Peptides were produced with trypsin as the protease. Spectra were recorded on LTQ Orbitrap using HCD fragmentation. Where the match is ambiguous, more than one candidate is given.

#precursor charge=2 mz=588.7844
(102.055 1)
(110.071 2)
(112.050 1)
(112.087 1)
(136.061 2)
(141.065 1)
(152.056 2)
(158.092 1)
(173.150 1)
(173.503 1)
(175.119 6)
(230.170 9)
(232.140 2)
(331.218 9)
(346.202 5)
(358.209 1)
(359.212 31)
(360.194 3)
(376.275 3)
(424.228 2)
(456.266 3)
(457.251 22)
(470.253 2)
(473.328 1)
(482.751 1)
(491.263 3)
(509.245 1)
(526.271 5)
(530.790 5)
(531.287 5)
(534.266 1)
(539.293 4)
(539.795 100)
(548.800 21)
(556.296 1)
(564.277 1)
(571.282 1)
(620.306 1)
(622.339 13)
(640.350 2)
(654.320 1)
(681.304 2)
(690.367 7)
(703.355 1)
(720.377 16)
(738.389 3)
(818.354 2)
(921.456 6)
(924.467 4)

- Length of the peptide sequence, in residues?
  Length: 8 residues.

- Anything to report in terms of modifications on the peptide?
  Yes; a TMT 6/10/11-plex tag on the N-terminus and phosphorylation on S4.

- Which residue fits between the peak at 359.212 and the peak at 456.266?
  They sit 97.054 apart, and that matches proline (P) (residue mass 97.053).

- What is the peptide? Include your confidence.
  [+229.1629]-EPPS[+79.9663]PQGR, near certain, 99%

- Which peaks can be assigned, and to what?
  539.795 = parent-H3PO4++ | 359.212 = b1 | 457.251 = y4 | 720.377 = y7-H3PO4 | 622.339 = b4-H3PO4 | 230.170 = cleaved tag | 331.218 = a1 | 175.119 = y1 | 526.271 = y5-H3PO4 | 456.266 = b2 | 232.140 = y2 | 818.354 = y7 | 158.092 = y1-NH3 | 112.087 = immonium R-NH3 | 102.055 = immonium E